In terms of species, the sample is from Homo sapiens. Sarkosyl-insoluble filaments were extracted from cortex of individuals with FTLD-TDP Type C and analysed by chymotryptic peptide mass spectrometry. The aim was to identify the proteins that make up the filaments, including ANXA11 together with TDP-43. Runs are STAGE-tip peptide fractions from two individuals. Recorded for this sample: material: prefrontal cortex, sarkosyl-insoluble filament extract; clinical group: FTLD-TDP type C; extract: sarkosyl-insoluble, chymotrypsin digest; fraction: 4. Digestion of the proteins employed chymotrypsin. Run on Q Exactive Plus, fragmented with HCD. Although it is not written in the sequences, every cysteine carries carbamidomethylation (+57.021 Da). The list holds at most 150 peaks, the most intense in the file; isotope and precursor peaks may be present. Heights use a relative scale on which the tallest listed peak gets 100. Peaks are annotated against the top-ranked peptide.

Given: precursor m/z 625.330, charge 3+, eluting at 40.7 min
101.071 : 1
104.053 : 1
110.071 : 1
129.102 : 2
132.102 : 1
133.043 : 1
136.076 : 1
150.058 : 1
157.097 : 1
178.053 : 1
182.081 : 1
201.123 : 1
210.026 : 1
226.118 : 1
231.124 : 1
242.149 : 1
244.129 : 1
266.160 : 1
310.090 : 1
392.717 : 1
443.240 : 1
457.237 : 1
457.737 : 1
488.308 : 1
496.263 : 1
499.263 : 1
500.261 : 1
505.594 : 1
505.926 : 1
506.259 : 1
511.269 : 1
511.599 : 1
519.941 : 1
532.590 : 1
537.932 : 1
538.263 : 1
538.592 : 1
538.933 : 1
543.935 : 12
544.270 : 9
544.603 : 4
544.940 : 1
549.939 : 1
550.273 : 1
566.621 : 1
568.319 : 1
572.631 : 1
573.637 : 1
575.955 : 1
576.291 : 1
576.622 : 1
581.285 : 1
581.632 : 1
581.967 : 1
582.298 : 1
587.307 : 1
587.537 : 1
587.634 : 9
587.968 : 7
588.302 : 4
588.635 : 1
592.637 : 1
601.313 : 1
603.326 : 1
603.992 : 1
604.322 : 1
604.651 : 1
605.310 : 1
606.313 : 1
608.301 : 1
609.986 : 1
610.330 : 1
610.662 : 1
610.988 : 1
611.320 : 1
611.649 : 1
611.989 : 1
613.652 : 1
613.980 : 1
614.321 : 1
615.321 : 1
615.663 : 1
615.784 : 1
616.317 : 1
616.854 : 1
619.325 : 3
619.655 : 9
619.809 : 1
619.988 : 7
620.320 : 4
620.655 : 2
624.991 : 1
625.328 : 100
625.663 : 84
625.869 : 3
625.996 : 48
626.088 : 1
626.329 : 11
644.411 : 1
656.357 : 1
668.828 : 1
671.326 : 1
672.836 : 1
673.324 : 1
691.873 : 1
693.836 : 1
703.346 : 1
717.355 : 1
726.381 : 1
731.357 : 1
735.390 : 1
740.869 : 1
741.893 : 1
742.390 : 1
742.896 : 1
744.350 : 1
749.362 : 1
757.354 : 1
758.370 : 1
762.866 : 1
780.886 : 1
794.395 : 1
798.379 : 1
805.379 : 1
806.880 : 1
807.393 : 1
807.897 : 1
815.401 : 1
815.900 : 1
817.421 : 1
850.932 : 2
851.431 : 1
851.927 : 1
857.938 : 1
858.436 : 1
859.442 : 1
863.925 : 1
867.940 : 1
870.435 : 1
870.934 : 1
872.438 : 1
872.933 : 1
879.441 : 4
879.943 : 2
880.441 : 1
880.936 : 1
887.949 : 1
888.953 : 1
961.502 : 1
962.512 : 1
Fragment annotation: 104.05 [Imm-M]; 129.10 [a2]; 132.10 [y1]; 157.10 [b2]; 226.12 [b3-H2O]; 244.13 [b3]; 392.72 [b7++]; 457.24 [b8++]; 457.74 [b8++ isotope]; 488.31 [y4]; 615.32 [y10-NH3++]; 615.78 [b11++]; 619.33 [p-H2O+++]; 619.66 [p-NH3+++]; 619.99 [p-NH3+++ isotope]; 620.32 [p-NH3+++ 2nd isotope]; 620.66 [p-NH3+++ 3rd isotope]; 625.33 [p+++]; 625.66 [p+++ isotope]; 626.00 [p+++ 2nd isotope]; 626.33 [p+++ 3rd isotope]; 644.41 [y5]; 693.84 [b12++]; 741.89 [y12-NH3++]; 742.39 [y12-NH3++ isotope]; 742.90 [y12-NH3++ 2nd isotope]; 806.88 [b14-NH3++]; 815.40 [b14++]; 815.90 [b14++ isotope]; 850.93 [y14-NH3++]; 851.43 [y14-NH3++ isotope]; 851.93 [y14-NH3++ 2nd isotope]; 879.44 [y15-NH3++]; 879.94 [y15-NH3++ isotope]; 880.44 [y15-NH3++ 2nd isotope]; 880.94 [y15-NH3++ 3rd isotope]; 887.95 [y15++]; 961.50 [y8]; 962.51 [y8 isotope]
Call: VGSMPRREGMERKDLL
How sure: 0.99
Modifications: none; Chemical formula: C77H136N26O24S2; Monoisotopic mass: 1872.9662 Da; Bond coverage: 9 of 15; From protein: Malate dehydrogenase, cytoplasmic (MDH1, P40925); Species: Homo sapiens; Order not fixed by the main ion series: M4-R7, G9-E11, K13-D14